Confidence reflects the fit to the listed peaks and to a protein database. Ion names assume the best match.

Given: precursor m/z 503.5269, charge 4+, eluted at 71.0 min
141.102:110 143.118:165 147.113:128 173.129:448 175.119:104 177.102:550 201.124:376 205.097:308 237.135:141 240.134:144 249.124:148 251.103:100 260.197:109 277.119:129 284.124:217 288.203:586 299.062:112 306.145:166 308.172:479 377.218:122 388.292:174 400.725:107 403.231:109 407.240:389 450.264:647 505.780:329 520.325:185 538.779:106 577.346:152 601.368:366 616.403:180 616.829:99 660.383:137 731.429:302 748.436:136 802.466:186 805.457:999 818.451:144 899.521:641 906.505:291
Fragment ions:
- 147.11: y1
- 260.20: y2
- 388.29: y3
- 616.40: y5
- 731.43: y6
- 802.47: y7
- 899.52: y8
- 450.26: y8^2+
- 616.83: y11^2+
- 308.17: b3
- 407.24: b4
- 520.33: b5
- 577.35: b6
- 505.78: y9-18^2+
- 660.38: b7-18
- 818.45: b9-18
- 143.12: a2
- 177.10: int(GF-28)
- 205.10: int(GF)
- 237.14: int(VH)
- 249.12: int(FE-28)
- 277.12: int(FE)
- 284.12: int(PAD)
- 306.15: int(TGF)
ID: AVHVIGTTGFEPADLDKLK
Conf.: 99%
Other candidates: none
Elemental formula: C91H147N23O28
Share of listed intensity explained: 59%
Bonds covered: 12 of 18
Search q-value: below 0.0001
Taxon: Paracoccus denitrificans
Precursor neutral mass: 2010.078 Da
Order not fixed by the main ion series: A1-H3, G9-E11, L15-D16

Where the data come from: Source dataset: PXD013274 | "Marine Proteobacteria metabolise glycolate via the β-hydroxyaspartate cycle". The analysed material came from Paracoccus denitrificans PD1222. Conditions of this sample: strain: PD1222; material: cells; time: mid-exponential phase; extract: SDS lysate, tryptic peptides (SP3). The peptides result from digestion with trypsin. MS instrument: Q Exactive.